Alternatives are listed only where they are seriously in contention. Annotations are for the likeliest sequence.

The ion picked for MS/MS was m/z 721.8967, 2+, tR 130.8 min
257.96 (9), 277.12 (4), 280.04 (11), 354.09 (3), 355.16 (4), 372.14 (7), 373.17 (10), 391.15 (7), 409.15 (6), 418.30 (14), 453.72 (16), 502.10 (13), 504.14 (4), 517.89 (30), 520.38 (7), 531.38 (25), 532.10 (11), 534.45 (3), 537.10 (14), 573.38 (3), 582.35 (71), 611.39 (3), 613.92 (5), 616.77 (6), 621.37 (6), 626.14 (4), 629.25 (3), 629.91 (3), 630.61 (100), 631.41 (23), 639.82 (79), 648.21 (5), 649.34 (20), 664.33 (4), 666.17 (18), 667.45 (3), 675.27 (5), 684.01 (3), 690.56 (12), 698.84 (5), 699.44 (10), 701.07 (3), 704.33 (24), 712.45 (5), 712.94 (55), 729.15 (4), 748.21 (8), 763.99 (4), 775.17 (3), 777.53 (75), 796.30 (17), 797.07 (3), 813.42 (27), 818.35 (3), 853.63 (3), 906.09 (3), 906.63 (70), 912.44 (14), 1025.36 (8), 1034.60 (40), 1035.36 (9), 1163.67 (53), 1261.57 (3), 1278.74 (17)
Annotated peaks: [(280.04, "y2 +NF"), (409.15, "y3 +E"), (537.10, "y4 +Q"), (666.17, "y5 +E"), (813.42, "y6 +F"), (912.44, "y7 +V"), (1025.36, "y8 +I"), (418.30, "b1 +(tmtpro)-L"), (531.38, "b2 +I"), (630.61, "b3 +V"), (777.53, "b4 +F"), (906.63, "b5 +E"), (1034.60, "b6 +Q"), (1163.67, "b7 +E"), (391.15, "y3-H2O"), (648.21, "y5-H2O"), (649.34, "y5-NH3"), (796.30, "y6-NH3"), (712.94, "p-H2O++"), (631.41, "b3 isotope")]
Plausible peptides:
  (tmtpro)-LIVFEQENF [99%]
Mods: a TMTpro tag on the N-terminus | Monoisotopic mass: 1441.7778 Da | Cleavages seen: 7 of 8 | Protein match: Beta-crystallin B1 (Crybb1, Q9WVJ5) | Taxon: Mus musculus | Observed mass: 1441.779 Da | Termini: one end was not made by the enzyme | Order taken from the database: N8-F9

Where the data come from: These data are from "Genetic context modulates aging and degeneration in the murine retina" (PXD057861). The sample was taken from Mus musculus. Sample conditions: material: retina; mixed conditions: nine mouse strains at 4, 12 and 18 months, both sexes, plus pooled carrier channel. The peptides result from digestion with trypsin. MS/MS on Orbitrap Eclipse, fragmentation by CID. Fragment masses are of low resolution, good to about 0.5 m/z.